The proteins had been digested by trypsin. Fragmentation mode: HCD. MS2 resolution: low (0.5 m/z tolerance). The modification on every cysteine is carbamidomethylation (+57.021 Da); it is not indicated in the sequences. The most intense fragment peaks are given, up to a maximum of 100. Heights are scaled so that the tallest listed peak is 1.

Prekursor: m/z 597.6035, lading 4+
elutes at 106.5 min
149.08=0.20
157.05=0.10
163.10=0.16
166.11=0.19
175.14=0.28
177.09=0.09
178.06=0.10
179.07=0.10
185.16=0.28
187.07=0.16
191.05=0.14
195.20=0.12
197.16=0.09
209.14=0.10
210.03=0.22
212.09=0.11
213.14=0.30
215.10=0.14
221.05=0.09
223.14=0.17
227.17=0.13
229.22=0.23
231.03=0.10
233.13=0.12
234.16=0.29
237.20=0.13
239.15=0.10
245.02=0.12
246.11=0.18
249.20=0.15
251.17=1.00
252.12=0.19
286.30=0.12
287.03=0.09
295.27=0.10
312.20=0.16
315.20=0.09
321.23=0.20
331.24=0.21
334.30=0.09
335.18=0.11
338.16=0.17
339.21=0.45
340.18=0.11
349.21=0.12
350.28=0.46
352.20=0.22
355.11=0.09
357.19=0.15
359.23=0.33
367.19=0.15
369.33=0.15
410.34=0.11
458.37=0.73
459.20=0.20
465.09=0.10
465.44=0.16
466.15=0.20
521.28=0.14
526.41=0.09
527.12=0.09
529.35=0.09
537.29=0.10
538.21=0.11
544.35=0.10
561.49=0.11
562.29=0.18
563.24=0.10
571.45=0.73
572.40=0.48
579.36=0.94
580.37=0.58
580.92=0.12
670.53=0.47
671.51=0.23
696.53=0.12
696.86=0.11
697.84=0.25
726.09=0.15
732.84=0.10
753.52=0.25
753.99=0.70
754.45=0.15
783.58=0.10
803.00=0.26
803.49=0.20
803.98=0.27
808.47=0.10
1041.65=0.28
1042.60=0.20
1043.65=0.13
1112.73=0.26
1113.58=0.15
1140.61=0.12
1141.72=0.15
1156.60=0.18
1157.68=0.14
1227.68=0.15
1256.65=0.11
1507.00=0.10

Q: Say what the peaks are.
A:
  175.14 y1
  223.14 a2
  229.22 y2-NH3
  233.13 b4²⁺ or b2-H2O
  246.11 y2
  251.17 b2
  286.30 y5²⁺
  350.28 b3
  359.23 y3
  458.37 y4
  459.20 y4 isotope
  544.35 b5-H2O
  562.29 b5
  571.45 y5
  670.53 y6
  671.51 y6 isotope
  696.53 b12²⁺
  753.52 b13²⁺
  783.58 y7
  803.00 b14²⁺

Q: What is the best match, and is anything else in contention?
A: LHVDPENFRLLGNVLVIVLAR
How sure: 0.99